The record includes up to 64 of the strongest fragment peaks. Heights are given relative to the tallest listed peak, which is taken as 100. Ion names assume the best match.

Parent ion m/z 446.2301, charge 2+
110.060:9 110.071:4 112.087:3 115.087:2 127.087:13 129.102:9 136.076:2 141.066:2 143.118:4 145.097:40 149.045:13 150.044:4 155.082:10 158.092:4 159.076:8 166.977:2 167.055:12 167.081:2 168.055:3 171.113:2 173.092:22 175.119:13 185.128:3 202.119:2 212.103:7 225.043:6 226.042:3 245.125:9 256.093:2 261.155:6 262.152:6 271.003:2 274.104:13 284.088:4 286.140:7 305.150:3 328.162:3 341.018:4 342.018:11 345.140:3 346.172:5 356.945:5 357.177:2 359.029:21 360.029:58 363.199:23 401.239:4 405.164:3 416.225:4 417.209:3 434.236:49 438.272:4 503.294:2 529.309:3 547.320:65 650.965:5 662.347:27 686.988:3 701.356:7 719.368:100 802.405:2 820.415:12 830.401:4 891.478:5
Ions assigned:
175.12: y1
262.15: y2
363.20: y3
434.24: y4
547.32: y5
662.35: y6
719.37: y7
820.42: y8
173.09: b2
345.14: b4
158.09: y1-17
245.13: y2-17
346.17: y3-17
416.23: y4-18
417.21: y4-17
529.31: y5-18
701.36: y7-18
802.41: y8-18
155.08: b2-18
212.10: b3-18
145.10: a2
202.12: a3
141.07: internal TG-18
159.08: internal TG
185.13: internal LA
256.09: internal TGD-18
274.10: internal TGD
286.14: internal GDL
357.18: internal GDLA
112.09: imm R-17
First choice: ATGDLATSR
Confidence in the match: confident
Next best: none
Mods: none | Chemical formula: C35H62N12O15 | Calculated monoisotopic mass: 890.4458 Da | Explained intensity: 66% | Species: Homo sapiens | Neutral mass: 890.446 Da

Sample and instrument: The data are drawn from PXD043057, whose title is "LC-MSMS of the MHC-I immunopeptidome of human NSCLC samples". Source organism: Homo sapiens. The peptides were analyzed without enzymatic digestion. The instrument in this experiment was orbitrap.